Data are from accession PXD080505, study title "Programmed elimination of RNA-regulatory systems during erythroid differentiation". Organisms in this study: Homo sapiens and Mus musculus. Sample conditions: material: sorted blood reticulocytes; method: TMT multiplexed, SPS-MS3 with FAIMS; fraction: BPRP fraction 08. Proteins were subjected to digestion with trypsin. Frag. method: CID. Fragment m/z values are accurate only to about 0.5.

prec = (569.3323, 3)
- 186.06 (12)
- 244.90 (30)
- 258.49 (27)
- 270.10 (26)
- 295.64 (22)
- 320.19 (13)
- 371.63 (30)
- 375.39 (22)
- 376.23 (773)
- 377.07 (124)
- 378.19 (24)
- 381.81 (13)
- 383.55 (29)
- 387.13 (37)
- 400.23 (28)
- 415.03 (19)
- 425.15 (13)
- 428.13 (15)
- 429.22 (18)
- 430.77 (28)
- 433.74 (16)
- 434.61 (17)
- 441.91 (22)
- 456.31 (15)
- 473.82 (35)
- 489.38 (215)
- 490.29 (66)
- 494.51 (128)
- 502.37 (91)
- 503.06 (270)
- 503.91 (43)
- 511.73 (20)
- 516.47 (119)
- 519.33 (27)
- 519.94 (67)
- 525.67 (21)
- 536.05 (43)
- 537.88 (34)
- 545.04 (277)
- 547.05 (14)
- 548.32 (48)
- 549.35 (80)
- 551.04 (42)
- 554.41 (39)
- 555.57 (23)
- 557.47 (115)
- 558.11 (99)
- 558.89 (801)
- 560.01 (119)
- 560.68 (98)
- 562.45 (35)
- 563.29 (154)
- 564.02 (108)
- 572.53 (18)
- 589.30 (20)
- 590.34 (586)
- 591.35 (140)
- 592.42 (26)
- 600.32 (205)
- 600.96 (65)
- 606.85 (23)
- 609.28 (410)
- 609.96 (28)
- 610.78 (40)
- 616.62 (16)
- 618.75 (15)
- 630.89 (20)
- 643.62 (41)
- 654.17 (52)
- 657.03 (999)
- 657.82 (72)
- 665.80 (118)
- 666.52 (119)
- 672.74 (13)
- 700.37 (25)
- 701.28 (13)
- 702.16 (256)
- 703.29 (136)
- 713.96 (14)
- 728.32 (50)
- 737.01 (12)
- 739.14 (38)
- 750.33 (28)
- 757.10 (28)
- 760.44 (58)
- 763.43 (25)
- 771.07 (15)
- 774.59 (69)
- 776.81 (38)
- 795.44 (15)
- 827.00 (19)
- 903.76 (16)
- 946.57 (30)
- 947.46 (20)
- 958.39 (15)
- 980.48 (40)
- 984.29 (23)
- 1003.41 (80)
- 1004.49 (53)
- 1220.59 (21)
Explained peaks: 376.23: y(1), 489.38: y(2), 590.34: y(3), 760.44: y(5), 503.06: y(7)++, 702.16: b(4), 400.23: b(5)++, 946.57: b(6), 473.82: b(6)++, 1003.41: b(7), 502.37: b(7)++, 558.89: b(8)++, 609.28: b(9)++, 665.80: b(10)++, 600.32: b(9)-H2O++, 657.03: b(10)-H2O++, 563.29: p-H2O+++, 377.07: y(1) M+1, 490.29: y(2) M+1, 591.35: y(3) M+1, 947.46: b(6) M+1
Candidate sequences:
  [+229.1629]-ITEEPM[+15.9949]GITLK[+229.1629]	99%
Theoretical neutral mass: 1704.9738 Da | Backbone bonds with an ion: 7 of 10 | From protein: 55 kDa erythrocyte membrane protein (Mpp1, P70290)